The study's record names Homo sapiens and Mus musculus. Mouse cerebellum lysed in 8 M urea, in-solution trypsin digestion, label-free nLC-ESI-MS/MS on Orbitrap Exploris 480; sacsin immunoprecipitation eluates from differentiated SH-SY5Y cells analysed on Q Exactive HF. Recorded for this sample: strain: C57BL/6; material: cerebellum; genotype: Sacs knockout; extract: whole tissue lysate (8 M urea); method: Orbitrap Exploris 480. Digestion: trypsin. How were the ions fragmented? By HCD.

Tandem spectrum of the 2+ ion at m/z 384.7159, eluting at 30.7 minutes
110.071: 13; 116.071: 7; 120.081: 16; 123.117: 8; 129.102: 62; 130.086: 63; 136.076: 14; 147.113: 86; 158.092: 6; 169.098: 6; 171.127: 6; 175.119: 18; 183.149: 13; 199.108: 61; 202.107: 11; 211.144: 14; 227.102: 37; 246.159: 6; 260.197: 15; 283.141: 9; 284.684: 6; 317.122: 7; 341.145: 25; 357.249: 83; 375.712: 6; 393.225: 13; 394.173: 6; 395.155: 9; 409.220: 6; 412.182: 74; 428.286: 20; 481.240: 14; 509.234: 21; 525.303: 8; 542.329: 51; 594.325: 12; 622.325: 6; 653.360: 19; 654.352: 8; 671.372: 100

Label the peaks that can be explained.
129.102  y1-H2O+
130.086  y1-NH3+
147.113  y1+
169.098  internal AP
183.149  internal PL-CO
199.108  a2+
211.144  internal PL
227.102  b2+
260.197  y2+
283.141  internal NAP
341.145  b3+
357.249  y3+
375.712  precursor-H2O++
394.173  b4-H2O+
395.155  b4-NH3+
412.182  b4+
428.286  y4+
481.240  a5+
509.234  b5+
525.303  y5-NH3+
542.329  y5+
594.325  a6+
622.325  b6+
653.360  y6-H2O+
654.352  y6-NH3+
671.372  y6+

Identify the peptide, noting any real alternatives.
PENAPLK
Certainty: 99%
Lower-ranked matches: none in contention

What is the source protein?
Cofilin-1 (Cfl1, P18760, Mus musculus), residues 106 to 112.

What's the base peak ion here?
For m/z 671.372, the assignment is y6+: the last 6 residues (ENAPLK), charge 1+.

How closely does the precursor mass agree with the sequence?
The theoretical m/z is 384.7162, which gives an error of -0.7 ppm.